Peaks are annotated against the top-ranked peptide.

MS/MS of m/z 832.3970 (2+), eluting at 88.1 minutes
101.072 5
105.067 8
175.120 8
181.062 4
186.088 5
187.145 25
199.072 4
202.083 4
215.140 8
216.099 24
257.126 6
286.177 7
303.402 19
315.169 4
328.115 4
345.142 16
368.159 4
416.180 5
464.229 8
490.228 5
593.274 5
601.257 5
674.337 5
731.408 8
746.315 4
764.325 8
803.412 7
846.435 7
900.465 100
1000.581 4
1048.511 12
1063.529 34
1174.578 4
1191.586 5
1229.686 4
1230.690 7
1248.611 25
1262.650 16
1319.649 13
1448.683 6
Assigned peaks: 175.12 [y1], 464.23 [y4], 593.27 [y5], 803.41 [y7], 900.47 [y8], 1063.53 [y9], 1191.59 [y10], 1248.61 [y11], 1319.65 [y12], 1448.68 [y13], 216.10 [b2], 345.14 [b3], 416.18 [b4], 601.26 [b6], 764.33 [b7], 199.07 [b2-NH3], 328.12 [b3-NH3], 746.32 [b7-H2O], 186.09 [int GQ], 257.13 [int AGQ], 101.07 [immonium Q]
Candidate peptides:
* SQEAGQYPPIESAMR (0.99)
Mods: none
Elemental formula: C70H110N20O25S
Monoisotopic mass: 1662.7672 Da
Precursor mass error: +7.4 ppm
Explained intensity: 65%
Cleavages seen: 10 of 14
Neutral mass: 1662.779 Da

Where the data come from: Origin (species): Drosophila melanogaster. The peptides come from proteins digested with trypsin. These are HCD spectra.